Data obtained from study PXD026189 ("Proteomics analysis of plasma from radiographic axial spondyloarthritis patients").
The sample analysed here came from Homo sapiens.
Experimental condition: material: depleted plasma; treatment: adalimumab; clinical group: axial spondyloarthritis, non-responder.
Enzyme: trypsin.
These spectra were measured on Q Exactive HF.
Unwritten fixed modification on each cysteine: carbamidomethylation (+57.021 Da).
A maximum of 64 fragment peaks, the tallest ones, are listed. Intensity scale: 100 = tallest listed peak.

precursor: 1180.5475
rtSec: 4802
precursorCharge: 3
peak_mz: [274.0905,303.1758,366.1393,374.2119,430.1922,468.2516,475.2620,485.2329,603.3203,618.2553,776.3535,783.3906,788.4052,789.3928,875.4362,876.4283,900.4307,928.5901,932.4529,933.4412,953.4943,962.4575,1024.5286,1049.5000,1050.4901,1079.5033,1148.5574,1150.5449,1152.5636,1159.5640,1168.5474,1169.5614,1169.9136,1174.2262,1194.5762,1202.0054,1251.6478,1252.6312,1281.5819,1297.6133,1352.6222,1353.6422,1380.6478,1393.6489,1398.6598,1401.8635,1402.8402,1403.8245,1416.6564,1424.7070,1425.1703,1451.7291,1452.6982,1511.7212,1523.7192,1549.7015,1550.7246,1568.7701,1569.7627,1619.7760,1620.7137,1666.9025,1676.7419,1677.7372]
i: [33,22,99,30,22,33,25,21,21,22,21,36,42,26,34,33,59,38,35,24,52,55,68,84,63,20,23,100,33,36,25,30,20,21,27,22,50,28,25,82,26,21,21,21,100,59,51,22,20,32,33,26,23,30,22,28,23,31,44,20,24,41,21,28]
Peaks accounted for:
m/z 468.2516: y4
m/z 783.3906: y7 +SLD
m/z 953.4943: y9 +GL
m/z 1024.5286: y10 +A
m/z 1251.6478: y12 +NI
m/z 1416.6564: y26(2+)
m/z 430.1922: b4
m/z 1202.0054: b21(2+)
Peptide: LSNDMM[+15.9949]GSYAEMKFDHTNSLNIAGLSLDFSSK (0.50); LSNDM[+15.9949]MGSYAEMKFDHTNSLNIAGLSLDFSSK (0.30); LSNDMMGSYAEM[+15.9949]KFDHTNSLNIAGLSLDFSSK (0.10)
Protein: Apolipoprotein B-100 (APOB, P04114)
Protein positions: 1738-1769
Neutral mass: 3538.621 Da